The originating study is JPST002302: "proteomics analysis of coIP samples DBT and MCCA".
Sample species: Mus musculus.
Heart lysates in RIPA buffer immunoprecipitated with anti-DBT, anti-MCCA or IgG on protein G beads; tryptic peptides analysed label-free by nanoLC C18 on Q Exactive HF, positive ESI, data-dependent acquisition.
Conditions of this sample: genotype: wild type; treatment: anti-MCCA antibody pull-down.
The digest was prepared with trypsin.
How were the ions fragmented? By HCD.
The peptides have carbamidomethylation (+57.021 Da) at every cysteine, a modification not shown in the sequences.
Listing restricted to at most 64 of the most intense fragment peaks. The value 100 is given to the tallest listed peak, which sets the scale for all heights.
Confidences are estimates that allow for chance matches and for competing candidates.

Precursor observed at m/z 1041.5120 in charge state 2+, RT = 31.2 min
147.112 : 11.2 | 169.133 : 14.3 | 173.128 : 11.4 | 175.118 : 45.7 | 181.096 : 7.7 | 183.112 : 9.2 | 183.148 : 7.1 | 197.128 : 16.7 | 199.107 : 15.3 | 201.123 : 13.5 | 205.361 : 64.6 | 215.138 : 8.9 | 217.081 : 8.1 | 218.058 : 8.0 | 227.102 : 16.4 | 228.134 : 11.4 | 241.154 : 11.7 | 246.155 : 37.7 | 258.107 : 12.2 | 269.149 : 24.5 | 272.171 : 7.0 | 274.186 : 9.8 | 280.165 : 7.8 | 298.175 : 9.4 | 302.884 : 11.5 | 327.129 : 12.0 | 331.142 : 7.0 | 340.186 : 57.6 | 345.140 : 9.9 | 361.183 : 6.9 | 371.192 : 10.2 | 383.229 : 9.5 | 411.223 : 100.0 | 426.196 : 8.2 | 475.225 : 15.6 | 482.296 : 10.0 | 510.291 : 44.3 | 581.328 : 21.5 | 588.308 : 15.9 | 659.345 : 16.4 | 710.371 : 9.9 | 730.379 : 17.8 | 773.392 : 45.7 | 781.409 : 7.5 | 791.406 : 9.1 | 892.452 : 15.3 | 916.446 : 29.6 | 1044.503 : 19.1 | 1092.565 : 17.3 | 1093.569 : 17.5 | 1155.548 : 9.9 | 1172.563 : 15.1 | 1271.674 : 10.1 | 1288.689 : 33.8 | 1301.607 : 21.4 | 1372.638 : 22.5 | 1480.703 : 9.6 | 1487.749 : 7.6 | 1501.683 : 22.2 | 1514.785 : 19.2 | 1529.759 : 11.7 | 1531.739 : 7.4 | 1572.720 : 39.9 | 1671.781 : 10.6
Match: (+26.02)-LEAAVAEAEQQGEAALNDAR
Confidence: 90%
Mass error: +3.3 ppm | Matched intensity: 57% | Cleavages seen: 17 of 19
Annotation: 175.118 [y1], 228.134 [internal LN], 241.154 [a2], 246.155 [y2], 258.107 [internal EQ], 269.149 [b2], 340.186 [b3], 361.183 [y3], 371.192 [internal EAAV], 383.229 [a4], 411.223 [b4], 475.225 [y4], 482.296 [a5], 510.291 [b5], 581.328 [b6], 588.308 [y5], 659.345 [y6], 710.371 [b7], 730.379 [y7], 781.409 [b8], 916.446 [y9], 1044.503 [y10], 1172.563 [y11], 1301.607 [y12], 1372.638 [y13], 1501.683 [y14], 1572.720 [y15], 1671.781 [y16]